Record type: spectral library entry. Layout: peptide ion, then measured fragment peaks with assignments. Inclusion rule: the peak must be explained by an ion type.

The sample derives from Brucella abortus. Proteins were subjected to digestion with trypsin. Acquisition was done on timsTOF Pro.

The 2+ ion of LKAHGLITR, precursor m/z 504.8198
767.45=100.0 [y7+]
559.35=87.8 [y5+]
348.71=77.9 [y6++]
895.55=39.4 [y8+]
696.42=22.5 [y6+]
384.23=22.0 [y7++]
502.33=7.0 [y4+]
313.22=6.8 [b3+]
209.10=6.1 [internal-AH]
296.20=5.8 [b3-NH3+]
Probability correct: 99%

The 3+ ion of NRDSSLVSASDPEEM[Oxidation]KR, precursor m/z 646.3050
1936.91=100.0 [precursor+]
805.39=96.6 [y6+]
673.32=29.4 [b6+]
1165.52=27.0 [y10+]
583.26=23.3 [y10++]
772.40=16.4 [b7+]
1007.45=13.6 [y8+]
1132.52=13.3 [b11+]
560.24=12.7 [b5+]
625.31=10.6 [precursor-CH4SO+++ isotope]
579.30=9.9 [y4+]
920.42=8.2 [y7+]
624.97=6.6 [precursor-CH4SO+++]
1078.49=6.6 [y9+]
1014.49=6.1 [y9-CH4SO+]
841.42=5.6 [b8-H2O+]
913.45=5.6 [b9-NH3+]
708.34=4.8 [y5+]
859.44=4.6 [b8+]
930.48=4.5 [b9+]
690.33=4.3 [y5-H2O+]
386.25=3.6 [y3-CH4SO+]
Probability correct: 99%

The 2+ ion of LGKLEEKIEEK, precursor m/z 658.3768
904.47=100.0 [y7+]
1017.53=77.3 [y8+]
541.33=66.7 [b5+]
646.38=64.2 [y5+]
601.85=63.4 [y10++]
405.20=48.8 [y3+]
573.33=39.0 [y9++]
775.42=30.1 [y6+]
999.54=17.1 [y8-H2O+]
1040.59=15.4 [b9+]
Probability correct: 99%

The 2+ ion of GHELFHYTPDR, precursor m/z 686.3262
1371.65=100.0 [precursor+]
788.37=31.7 [y6+]
935.44=18.1 [y7+]
651.32=16.9 [y5+]
1177.57=14.1 [y9+]
488.24=9.4 [y4+]
584.28=8.9 [b5+]
721.35=8.3 [b6+]
394.68=7.6 [y6++]
Probability correct: 99%

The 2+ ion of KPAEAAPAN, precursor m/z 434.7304
736.40=100.0 [b8+]
298.14=99.5 [internal-PAE]
568.31=85.5 [b6+]
540.31=64.0 [a6+]
497.27=51.3 [b5+]
550.29=33.3 [b6-H2O+]
359.70=27.6 [b8-H2O++]
408.22=25.9 [b4-H2O+]
279.18=23.2 [b3-H2O+]
665.36=22.4 [b7+]
443.23=21.9 [y5+]
Probability correct: 98%